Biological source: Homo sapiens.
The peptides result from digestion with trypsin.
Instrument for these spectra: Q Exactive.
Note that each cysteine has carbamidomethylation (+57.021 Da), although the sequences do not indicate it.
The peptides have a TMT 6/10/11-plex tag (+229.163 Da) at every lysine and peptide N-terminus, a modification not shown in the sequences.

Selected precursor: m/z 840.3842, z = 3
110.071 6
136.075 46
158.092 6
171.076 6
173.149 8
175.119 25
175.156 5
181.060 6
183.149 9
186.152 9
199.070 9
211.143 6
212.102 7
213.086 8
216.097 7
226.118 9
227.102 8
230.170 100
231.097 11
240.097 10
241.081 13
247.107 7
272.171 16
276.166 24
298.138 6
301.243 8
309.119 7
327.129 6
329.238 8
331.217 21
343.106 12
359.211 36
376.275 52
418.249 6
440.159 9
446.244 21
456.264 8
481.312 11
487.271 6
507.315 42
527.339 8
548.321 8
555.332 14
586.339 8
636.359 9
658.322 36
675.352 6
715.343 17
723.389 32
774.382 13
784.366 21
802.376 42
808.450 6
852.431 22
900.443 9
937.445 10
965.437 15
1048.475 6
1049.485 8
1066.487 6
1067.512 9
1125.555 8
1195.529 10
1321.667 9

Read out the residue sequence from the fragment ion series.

Precursor (3+) at m/z 840.3842: neutral mass 2518.131 Da.

The y ions, taken from the C-terminus, build up from water plus a proton (19.018):
y1 376.275: +357.257 = K(+229.16)
y2 507.315: +131.040 = M
y3 636.359: +129.044 = E
y4 723.389: +87.030 = S
y5 852.431: +129.042 = E
y7 1067.512: +215.081 = maybe N + T, or Q + S; order not shown
How far from the last y ion to MH+? 1451.63 = a gap, left open

b series | from N-terminus | start H+ (1.007):
b1 359.211: +358.204 = E with the terminal +229.16
b2 446.244: +87.033 = S
b4 658.322: +212.078 = maybe D + P; order not shown
b5 715.343: +57.021 = G
b6 802.376: +87.033 = S
b7 965.437: +163.061 = Y
b8 1066.487: +101.050 = T
b9 1195.529: +129.042 = E

b 1195.529 plus y 1067.512 differs from the neutral mass plus two protons by 257.10 = maybe A + W, or E + Q; order not shown

Sequence with mass gaps: ES[gap 212.078]GSYTE[gap 257.10][gap 215.081]ESEMK.

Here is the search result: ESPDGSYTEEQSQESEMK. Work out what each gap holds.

Gap 212.078 -> PD (212.080)
Gap 257.10 -> EQ (257.101)
Gap 215.081 -> SQ (215.091)
The whole peptide comes to 2518.142 Da, against 2518.131 measured.

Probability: 0.99
Peak labels: 136.075 imm(Y); 213.086 int(PD); 216.097 int(QS); 230.170 whole tag; 231.097 int(TE); 331.217 a(1); 359.211 b(1); 376.275 y(1); 418.249 a(2); 446.244 b(2); 507.315 y(2); 636.359 y(3); 658.322 b(4); 715.343 b(5); 723.389 y(4); 774.382 a(6); 784.366 b(6)-H2O; 802.376 b(6); 852.431 y(5); 937.445 a(7); 965.437 b(7); 1048.475 b(8)-H2O; 1066.487 b(8); 1067.512 y(7); 1195.529 b(9)